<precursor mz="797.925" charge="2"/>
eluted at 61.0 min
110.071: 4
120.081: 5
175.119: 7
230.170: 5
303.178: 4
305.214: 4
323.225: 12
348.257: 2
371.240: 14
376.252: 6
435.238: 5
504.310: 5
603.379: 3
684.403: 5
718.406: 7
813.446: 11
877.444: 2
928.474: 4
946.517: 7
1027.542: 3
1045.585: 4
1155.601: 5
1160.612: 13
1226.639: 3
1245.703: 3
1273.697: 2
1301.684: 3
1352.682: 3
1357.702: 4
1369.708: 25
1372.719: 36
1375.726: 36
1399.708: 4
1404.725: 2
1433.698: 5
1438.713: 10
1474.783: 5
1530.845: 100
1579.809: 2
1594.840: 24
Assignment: (+304.21)-AQVDEVVDIM(+15.99)R (almost certain)
Modified residues: a TMTpro tag on the N-terminus and oxidation on M10; Theoretical neutral mass: 1593.8357 Da; Intensity explained: 34%; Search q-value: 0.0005; Source protein: Vesicle-associated membrane protein 2 (Vamp2, P63045); Residues: 37-47; Protein's organism: Rattus norvegicus; Neutral mass: 1593.835 Da; Peptide ends: one end was not made by the enzyme; Residues the ladder does not order: E5-V6
Marked peaks:
1594.840	p
371.240	y3-CH4SO
1160.612	b8
813.446	y7-CH4SO
175.119	y1
718.406	b4
946.517	b6
376.252	b1
435.238	y3
684.403	y6-CH4SO
1155.601	y10-CH4SO
504.310	b2
305.214	tag ion
1045.585	b7
928.474	y8-CH4SO
603.379	b3
1027.542	y9-CH4SO
1245.703	a9
877.444	y7
1273.697	b9
348.257	a1

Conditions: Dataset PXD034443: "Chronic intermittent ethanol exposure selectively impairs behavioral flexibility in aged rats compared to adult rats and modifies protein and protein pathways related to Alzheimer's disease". This one is from Rattus norvegicus. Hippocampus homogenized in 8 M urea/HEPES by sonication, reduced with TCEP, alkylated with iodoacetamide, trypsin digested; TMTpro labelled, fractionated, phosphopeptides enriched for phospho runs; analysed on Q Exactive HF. Experimental condition: material: hippocampus; time: young adult (8 weeks old at start); tmt mix: ethanol gavage and water gavage rats; fraction: 11. The protein sample was treated with trypsin for digestion. The experiment used Q Exactive HF as its mass spectrometer.